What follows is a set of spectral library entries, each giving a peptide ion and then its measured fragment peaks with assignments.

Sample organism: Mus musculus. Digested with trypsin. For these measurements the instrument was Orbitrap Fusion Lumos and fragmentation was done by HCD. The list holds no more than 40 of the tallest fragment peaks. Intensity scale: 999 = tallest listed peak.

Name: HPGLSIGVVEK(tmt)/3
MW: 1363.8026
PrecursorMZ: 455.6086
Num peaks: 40
155.081 55 int(PG)
178.202 92
201.123 95 int(LS)
230.170 210 tag ion
235.119 446 b2
244.157 37 y2-H2O²⁺
268.166 56 int(PGL)
274.130 207 b3-H2O
337.187 93
355.198 60 int(PGLS)
376.276 742 y1
377.182 42
387.214 33 b4-H2O
405.224 45 b4
446.251 28
450.271 28
474.246 133 b5-H2O
487.308 156 y2-H2O
492.256 136 b5
497.309 30
505.318 999 y2
507.292 28
525.303 35 int(PGLSIG)
559.335 30
560.338 31
604.387 371 y3
634.367 58 a7
635.370 68
644.351 187 b7-H2O
645.354 188
662.362 242 b7
663.365 275
715.425 77
716.427 106
733.435 61 a8
734.438 84
743.419 36 b8-H2O
744.422 61
761.430 57 b8
762.433 104
Probability correct: 0.99

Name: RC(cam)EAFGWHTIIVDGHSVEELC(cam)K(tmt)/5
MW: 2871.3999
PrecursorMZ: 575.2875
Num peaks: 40
133.043 153 imm. C(cam)
159.091 80 imm. W
178.200 94
230.170 157 tag ion
260.143 52 y2-NH3²⁺
268.657 109 y2²⁺
376.276 849 y1
508.729 153
517.218 54 b4
522.727 201 b8²⁺
536.306 999 y2
550.248 67
551.238 108
564.245 251 b9-H2O²⁺
573.251 333 b9²⁺
578.950 58
584.619 98
584.953 140
593.951 66 b15³⁺
594.285 79 b15³⁺ iso1
606.790 95
607.291 98
610.954 69
611.287 132
616.958 165
617.292 250
620.787 171 b10-H2O²⁺
622.961 84 b16³⁺
623.296 121 b16³⁺ iso1
629.792 126 b10²⁺
664.286 52 b5
686.335 125 b11²⁺
721.308 201 b6
793.383 65 b13²⁺
793.883 94 b13²⁺ iso1
812.887 83 b14-H2O²⁺
821.893 110 b14²⁺
822.394 168 b14²⁺ iso1
879.392 243 a7
907.386 478 b7
Probability correct: 0.99

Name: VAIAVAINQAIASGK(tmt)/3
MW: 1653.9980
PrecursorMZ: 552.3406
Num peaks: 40
143.118 131 a2
157.134 106 int(AI-CO)
171.113 190 b2
178.204 52
185.128 108 int(AI)
226.082 45
228.134 44 int(IN)
230.170 162 tag ion
239.175 62
242.150 99 int(AVA)
243.109 145 int(NQ)
256.166 73 int(AIA)
270.182 38
284.197 184 b3
299.172 40 int(AIN)
313.187 49 int(QAI)
314.146 90 int(NQA)
327.239 69 a4
341.219 78
355.234 241 b4
356.193 43 int(INQ)
376.276 149 y1
412.256 75
426.272 144
427.230 74 int(AINQ)
433.298 435 y2
454.303 92 b5
498.268 67
520.330 700 y3
525.340 194 b6
539.355 44
573.356 77 y4-H2O
591.367 999 y4
597.336 53
638.424 53 b7
668.373 46
686.440 35 y5-H2O
704.450 347 y5
775.487 141 y6
781.456 40
Probability correct: 0.99